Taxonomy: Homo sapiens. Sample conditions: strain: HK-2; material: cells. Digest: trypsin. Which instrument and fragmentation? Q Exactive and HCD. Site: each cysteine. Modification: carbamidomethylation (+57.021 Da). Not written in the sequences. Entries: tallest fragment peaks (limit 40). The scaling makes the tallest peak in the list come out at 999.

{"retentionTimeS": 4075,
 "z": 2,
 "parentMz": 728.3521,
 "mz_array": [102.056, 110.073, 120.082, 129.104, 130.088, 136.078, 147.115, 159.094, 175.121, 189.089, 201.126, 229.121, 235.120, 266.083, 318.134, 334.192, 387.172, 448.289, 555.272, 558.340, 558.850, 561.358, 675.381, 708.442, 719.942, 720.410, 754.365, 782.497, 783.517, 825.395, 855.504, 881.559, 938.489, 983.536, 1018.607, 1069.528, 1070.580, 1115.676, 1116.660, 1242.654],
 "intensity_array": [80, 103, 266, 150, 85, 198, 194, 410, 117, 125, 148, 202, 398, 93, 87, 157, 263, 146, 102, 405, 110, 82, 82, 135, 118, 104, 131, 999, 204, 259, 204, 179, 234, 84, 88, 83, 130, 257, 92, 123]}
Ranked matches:
- AEWMIAAQTCFK (0.90)
Modified residues: only the fixed ones
Elemental formula: C65H98N16O18S2
Calculated mass: 1454.6686 Da
Matched intensity: 30%
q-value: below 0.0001
Protein's organism: Homo sapiens
Labelled peaks: [(102.056, "immonium E"), (120.082, "immonium F"), (129.104, "y1-H2O"), (130.088, "y1-NH3"), (147.115, "y1"), (159.094, "immonium W"), (387.172, "b3"), (555.272, "y4"), (754.365, "y6"), (825.395, "y7"), (938.489, "y8"), (1069.528, "y9")]